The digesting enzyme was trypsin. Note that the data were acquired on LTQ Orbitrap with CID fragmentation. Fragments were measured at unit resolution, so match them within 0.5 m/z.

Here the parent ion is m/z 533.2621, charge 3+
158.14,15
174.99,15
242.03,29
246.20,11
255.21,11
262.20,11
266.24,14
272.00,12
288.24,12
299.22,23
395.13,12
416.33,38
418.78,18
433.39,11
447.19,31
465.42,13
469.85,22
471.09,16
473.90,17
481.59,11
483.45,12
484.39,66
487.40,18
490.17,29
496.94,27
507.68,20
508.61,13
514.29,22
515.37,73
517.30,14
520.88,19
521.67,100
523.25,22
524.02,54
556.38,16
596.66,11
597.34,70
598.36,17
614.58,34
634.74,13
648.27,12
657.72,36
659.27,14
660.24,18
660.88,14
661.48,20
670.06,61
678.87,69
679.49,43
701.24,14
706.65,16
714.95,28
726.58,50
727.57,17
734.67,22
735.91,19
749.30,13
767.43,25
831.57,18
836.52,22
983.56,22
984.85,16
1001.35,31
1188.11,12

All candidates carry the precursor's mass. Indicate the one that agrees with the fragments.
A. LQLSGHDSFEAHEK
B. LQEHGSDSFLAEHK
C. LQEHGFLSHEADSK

Answer: B
Matched b and y ions stand at 6 for A, 15 for B and 7 for C.

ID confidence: firm
Peak annotations: 242.03 (b2); 266.24 (y2-18); 299.22 (y5^2); 395.13 (y3-18); 416.33 (y7^2); 418.78 (b8-18^2); 473.90 (y8^2); 484.39 (y4); 517.30 (y9^2); 597.34 (y5); 598.36 (y5 iso1); 614.58 (y11^2); 657.72 (b12^2); 678.87 (y12^2); 726.58 (b13^2); 749.30 (b7-18); 767.43 (b7); 831.57 (y7); 1001.35 (b9)